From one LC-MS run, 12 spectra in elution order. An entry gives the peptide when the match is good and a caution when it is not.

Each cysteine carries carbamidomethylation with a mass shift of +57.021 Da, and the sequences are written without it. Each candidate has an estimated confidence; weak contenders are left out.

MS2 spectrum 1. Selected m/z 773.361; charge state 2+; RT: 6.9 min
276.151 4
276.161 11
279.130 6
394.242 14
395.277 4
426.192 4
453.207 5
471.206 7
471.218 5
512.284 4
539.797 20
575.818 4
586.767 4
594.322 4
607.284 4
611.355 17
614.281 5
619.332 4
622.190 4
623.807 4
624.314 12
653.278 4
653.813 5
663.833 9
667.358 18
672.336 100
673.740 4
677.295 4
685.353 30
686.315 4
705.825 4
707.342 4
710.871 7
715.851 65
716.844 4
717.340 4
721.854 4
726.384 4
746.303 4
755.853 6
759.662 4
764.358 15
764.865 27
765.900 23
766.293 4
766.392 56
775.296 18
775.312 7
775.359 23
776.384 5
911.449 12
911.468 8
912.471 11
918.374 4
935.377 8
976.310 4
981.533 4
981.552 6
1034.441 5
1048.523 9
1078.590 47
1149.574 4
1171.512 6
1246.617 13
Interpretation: DSPPTHGQDVHVTR
Estimated probability: 99%
Chemical formula: C64H100N22O23
Monoisotopic mass: 1544.7332 Da
Precursor neutral mass: 1544.707 Da
Peptide ends: one end was not made by the enzyme
Explained peaks: y_2 (276.161), y_4 (512.284), y_5 (611.355), y_6 (726.384), y_8 (911.468), y_9 (1048.523), y_10 (1149.574), y_11 (1246.617), y_11^2 (623.807), y_12^2 (672.336), y_13^2 (715.851), b_9 (935.377), b_10 (1034.441), b_11 (1171.512), b_13^2 (686.315), y_5-NH3 (594.322), y_12-NH3^2 (663.833), y_13-NH3^2 (707.342), b_9-NH3 (918.374), b_13-H2O^2 (677.295), precursor-H2O^2 (764.358), precursor-NH3^2 (764.865)

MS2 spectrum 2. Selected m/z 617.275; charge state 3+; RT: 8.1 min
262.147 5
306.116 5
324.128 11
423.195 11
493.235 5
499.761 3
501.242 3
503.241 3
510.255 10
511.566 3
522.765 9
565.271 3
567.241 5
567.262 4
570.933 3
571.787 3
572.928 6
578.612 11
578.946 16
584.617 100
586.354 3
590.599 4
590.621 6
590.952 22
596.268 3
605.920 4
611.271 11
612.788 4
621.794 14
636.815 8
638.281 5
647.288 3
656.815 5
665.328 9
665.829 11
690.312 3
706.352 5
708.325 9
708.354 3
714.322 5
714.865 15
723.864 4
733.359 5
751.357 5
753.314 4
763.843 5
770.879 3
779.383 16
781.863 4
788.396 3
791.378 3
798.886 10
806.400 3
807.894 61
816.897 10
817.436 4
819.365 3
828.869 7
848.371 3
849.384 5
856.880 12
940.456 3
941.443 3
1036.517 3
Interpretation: HGEVGSALHRES(ph)FTSR
Estimated probability: 95%
Chemical formula: C74H117N26O28P
Monoisotopic mass: 1848.8268 Da
Precursor neutral mass: 1848.803 Da
Explained peaks: y_2 (262.147), y_4 (510.255), y_12^2 (714.322), y_13^2 (763.843), y_15^2 (856.880), b_3 (324.128), b_4 (423.195), b_6 (567.241), b_7 (638.281), b_8 (751.357), b_10^2 (522.765), y_4-NH3 (493.235), y_6-H3PO4 (708.325), y_8-H3PO4^2 (501.242), y_11-H3PO4^2 (636.815), y_12-H3PO4^2 (665.328), y_13-H3PO4^2 (714.865), y_14-H3PO4^2 (779.383), y_14-H2O^2 (819.365), y_15-H3PO4^2 (807.894), y_15-NH3^2 (848.371), b_3-H2O (306.116), b_8-H2O (733.359), b_12-H3PO4^2 (621.794), precursor-H3PO4^3 (584.617), precursor-H2O^3 (611.271), y_12-H3PO4^2 13C (665.829)

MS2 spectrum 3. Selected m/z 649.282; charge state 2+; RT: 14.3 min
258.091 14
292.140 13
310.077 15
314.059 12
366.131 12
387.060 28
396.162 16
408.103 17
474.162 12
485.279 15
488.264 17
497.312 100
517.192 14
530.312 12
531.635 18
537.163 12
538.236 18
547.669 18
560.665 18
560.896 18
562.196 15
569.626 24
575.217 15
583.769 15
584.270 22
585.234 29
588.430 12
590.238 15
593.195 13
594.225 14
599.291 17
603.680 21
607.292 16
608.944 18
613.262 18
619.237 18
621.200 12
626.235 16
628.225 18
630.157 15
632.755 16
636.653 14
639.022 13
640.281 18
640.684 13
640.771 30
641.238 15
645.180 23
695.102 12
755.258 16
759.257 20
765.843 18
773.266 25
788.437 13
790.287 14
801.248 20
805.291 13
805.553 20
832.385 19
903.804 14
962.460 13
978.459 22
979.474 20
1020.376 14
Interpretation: MGMDDNHPRPK
Estimated probability: 35%
Precursor neutral mass: 1296.549 Da
Explained peaks: y_4 (497.312), y_8 (978.459), y_10^2 (583.769), precursor-H2O^2 (640.281), precursor-NH3^2 (640.771)

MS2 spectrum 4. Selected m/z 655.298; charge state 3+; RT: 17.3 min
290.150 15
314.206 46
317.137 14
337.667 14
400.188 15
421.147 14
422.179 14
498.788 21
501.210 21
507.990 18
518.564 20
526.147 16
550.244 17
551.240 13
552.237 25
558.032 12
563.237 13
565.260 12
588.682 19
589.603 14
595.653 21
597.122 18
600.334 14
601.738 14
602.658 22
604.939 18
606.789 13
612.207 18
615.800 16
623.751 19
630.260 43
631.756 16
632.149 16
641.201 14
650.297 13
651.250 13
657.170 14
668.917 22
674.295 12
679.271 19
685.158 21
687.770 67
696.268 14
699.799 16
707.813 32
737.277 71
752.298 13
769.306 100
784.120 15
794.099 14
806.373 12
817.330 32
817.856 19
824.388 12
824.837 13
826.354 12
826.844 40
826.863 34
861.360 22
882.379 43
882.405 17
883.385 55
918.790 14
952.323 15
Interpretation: SILLYDCRPEESCHGK
Estimated probability: 90%
Chemical formula: C82H130N24O28S2
Monoisotopic mass: 1962.8928 Da
Precursor neutral mass: 1962.872 Da
Peptide ends: one end was not made by the enzyme
Explained peaks: y_4 (501.210), y_9^2 (550.244), y_10^2 (630.260), y_11^2 (687.770), y_12^2 (769.306), y_14^2 (882.405), b_3 (314.206), y_11-NH3^2 (679.271), y_13-NH3^2 (817.330), b_10-NH3^2 (615.800)

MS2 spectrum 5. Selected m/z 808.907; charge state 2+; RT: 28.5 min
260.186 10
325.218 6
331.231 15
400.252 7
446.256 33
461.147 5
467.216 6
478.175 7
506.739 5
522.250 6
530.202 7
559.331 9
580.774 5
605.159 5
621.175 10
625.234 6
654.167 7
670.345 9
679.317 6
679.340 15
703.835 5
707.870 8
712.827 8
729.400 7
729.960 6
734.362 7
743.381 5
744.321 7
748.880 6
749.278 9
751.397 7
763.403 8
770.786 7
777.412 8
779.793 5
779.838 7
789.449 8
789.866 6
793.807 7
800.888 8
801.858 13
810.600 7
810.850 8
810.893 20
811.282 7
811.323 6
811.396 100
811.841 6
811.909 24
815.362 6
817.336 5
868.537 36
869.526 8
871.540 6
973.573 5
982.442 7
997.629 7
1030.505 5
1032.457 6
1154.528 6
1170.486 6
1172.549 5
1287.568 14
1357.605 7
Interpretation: DSEECKPVIIN(deam)ALK
Estimated probability: 98%
Chemical formula: C69H117N17O25S
Monoisotopic mass: 1615.8127 Da
Precursor neutral mass: 1615.799 Da
Explained peaks: y_3 (331.231), y_4 (446.256), y_5 (559.331), y_8 (868.537), y_12^2 (707.870), y_13^2 (751.397), b_4 (461.147), b_5 (621.175), b_6 (749.278), b_12 (1357.605), b_12^2 (679.317), b_10-NH3 (1154.528), internal KPV (325.218)

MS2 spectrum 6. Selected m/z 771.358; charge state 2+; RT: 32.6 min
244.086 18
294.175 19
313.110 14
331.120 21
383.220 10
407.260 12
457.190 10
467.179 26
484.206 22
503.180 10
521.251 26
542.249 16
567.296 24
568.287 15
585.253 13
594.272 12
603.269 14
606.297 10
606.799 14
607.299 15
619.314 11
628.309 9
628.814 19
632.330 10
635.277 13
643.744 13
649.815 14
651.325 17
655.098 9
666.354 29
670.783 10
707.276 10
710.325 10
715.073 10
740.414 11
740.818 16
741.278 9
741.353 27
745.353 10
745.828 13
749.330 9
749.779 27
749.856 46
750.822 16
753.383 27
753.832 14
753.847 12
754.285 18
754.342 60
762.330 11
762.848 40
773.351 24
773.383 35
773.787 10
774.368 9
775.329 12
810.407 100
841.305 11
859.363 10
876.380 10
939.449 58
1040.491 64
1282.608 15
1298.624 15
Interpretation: no peptide assigned
Precursor neutral mass: 1540.701 Da

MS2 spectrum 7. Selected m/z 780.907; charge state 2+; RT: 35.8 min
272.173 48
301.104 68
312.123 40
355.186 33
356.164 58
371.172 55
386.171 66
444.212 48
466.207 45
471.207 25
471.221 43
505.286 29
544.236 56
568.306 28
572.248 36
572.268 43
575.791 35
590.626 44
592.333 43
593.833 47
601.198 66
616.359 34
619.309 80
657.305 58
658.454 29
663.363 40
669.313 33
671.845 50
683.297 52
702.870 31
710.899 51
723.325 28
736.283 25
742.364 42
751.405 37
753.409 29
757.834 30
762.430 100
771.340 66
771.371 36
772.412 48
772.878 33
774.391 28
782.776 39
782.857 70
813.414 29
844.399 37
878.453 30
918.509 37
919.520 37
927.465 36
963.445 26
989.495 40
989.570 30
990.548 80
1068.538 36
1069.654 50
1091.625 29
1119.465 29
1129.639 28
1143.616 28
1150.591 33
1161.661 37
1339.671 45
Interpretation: GVN(deam)QATAGVVASTISGK
Estimated probability: 75%
Close rivals: GVNQ(deam)ATAGVVASTISGK, probability 25%
Same sequence; the site is what is uncertain.
Precursor neutral mass: 1559.799 Da
Explained peaks (top candidate): y_6 (592.333), y_7 (663.363), y_8 (762.430), y_10 (918.509), y_11 (989.570), y_13 (1161.661), y_15^2 (702.870), b_5 (471.221), b_6 (572.268), y_13-H2O (1143.616), b_8-NH3 (683.297), b_15-H2O (1339.671), precursor-NH3^2 (772.412), y_10 13C (919.520)

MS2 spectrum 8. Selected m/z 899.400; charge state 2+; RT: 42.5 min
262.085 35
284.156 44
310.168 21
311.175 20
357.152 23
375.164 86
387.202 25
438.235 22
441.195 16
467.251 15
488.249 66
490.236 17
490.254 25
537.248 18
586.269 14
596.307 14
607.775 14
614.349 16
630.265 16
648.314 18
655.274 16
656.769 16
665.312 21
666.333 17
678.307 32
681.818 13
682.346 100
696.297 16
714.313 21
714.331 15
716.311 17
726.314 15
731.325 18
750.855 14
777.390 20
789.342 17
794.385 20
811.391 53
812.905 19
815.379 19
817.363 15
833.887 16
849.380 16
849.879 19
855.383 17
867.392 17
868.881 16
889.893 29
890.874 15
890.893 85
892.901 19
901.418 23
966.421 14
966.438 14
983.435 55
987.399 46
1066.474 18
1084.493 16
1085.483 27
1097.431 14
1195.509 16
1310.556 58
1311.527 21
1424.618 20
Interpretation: TCLLN(-nh3)ETGDEPFQYK
Estimated probability: 75%
Precursor neutral mass: 1796.785 Da
Explained peaks: y_2 (310.168), y_3 (438.235), y_5 (682.346), y_6 (811.391), y_8 (983.435), y_9 (1084.493), y_11 (1310.556), b_2 (262.085), b_3 (375.164), b_4 (488.249), b_6 (714.313), b_9 (987.399), y_5-NH3 (665.312), y_6-NH3 (794.385), y_8-NH3 (966.421), y_9-H2O (1066.474), b_3-H2O (357.152), b_6-H2O (696.297), b_11-H2O (1195.509), precursor-NH3^2 (890.893), internal CLL (387.202), internal LN(-nh3)ET (441.195)

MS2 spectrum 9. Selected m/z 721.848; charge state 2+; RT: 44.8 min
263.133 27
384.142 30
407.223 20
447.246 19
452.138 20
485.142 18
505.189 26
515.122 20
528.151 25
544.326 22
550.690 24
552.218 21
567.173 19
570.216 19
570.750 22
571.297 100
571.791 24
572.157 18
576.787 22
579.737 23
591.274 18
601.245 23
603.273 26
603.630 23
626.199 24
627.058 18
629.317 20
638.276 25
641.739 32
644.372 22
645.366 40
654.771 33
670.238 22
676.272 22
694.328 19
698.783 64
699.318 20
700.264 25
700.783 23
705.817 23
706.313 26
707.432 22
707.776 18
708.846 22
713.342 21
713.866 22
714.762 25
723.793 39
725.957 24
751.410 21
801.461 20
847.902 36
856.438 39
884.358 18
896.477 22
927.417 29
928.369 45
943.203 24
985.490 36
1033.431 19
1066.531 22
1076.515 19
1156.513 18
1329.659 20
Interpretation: WDREPDELNIR
Estimated probability: 99%
Chemical formula: C62H95N19O21
Monoisotopic mass: 1441.6950 Da
Precursor neutral mass: 1441.681 Da
Peptide ends: one end was not made by the enzyme
Explained peaks: y_5 (644.372), y_7 (856.438), y_8 (985.490), y_9^2 (571.297), b_7 (928.369), b_4-NH3 (570.216), precursor-NH3^2 (713.342)

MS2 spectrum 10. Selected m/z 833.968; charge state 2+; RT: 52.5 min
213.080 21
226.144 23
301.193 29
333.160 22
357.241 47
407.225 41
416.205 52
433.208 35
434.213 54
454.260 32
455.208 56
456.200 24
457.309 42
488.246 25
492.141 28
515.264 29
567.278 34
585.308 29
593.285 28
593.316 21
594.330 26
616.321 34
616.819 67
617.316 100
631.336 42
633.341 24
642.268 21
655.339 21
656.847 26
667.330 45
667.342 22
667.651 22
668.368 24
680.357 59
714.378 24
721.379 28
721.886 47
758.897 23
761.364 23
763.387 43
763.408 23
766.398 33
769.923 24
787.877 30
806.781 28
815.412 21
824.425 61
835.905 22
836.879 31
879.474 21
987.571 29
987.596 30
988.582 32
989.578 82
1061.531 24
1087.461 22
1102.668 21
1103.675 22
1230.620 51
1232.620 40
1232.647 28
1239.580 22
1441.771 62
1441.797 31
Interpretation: PKPDELPFSTVVPLK
Estimated probability: 30%
Precursor neutral mass: 1665.921 Da
Explained peaks: y_9 (987.596), y_13 (1441.797), b_5 (567.278), b_6 (680.357)

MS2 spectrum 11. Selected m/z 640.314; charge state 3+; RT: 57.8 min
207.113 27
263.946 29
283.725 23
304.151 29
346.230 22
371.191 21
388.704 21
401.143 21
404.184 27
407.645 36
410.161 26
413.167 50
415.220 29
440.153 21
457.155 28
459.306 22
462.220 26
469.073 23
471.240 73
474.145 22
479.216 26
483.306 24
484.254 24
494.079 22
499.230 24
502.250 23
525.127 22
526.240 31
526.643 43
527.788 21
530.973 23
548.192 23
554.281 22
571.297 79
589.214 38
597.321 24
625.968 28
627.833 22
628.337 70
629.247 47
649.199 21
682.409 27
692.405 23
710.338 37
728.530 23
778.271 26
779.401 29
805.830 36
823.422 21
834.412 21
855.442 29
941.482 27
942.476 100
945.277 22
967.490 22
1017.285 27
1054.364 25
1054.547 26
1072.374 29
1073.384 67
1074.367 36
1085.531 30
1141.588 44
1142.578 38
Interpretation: SFEDSVISLSGDHSIIGR
Estimated probability: 65%
Precursor neutral mass: 1917.920 Da
Explained peaks: y_6 (682.409), y_9 (941.482), y_9^2 (471.240), y_10 (1054.547), y_10^2 (527.788), y_11 (1141.588), y_11^2 (571.297), y_12^2 (627.833), y_7-H2O (779.401), y_16-NH3^2 (834.412), b_5-H2O (548.192), a_2 (207.113)

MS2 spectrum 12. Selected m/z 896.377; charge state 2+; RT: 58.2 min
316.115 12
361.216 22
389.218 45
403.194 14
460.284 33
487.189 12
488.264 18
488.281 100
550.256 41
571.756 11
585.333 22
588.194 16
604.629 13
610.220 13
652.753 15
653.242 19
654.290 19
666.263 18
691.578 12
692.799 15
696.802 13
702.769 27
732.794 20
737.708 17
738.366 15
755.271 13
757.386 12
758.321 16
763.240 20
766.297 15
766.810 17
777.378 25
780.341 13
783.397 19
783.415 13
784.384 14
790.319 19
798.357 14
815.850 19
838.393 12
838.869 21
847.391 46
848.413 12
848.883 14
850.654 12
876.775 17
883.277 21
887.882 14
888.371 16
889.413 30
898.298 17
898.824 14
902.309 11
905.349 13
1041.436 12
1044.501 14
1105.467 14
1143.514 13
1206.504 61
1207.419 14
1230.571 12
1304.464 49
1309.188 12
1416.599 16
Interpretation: IFQVPS(ph)EMTEDIM(ox)R
Estimated probability: 85%
Chemical formula: C73H119N18O28PS2
Monoisotopic mass: 1790.7620 Da
Precursor neutral mass: 1790.739 Da
Explained peaks: y_4 (550.256), y_6 (780.341), y_9 (1207.419), y_10 (1304.464), y_10^2 (652.753), y_12^2 (766.297), b_3 (389.218), b_4 (488.281), b_5 (585.333), y_10-H3PO4 (1206.504), b_7-H3PO4 (783.397), a_3 (361.216), a_4 (460.284), precursor-H3PO4^2 (847.391), precursor-NH3^2 (887.882)

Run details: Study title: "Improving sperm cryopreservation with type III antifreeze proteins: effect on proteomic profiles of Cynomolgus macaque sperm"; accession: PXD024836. Proteolysis: trypsin. The mass spectrometer was timsTOF Pro.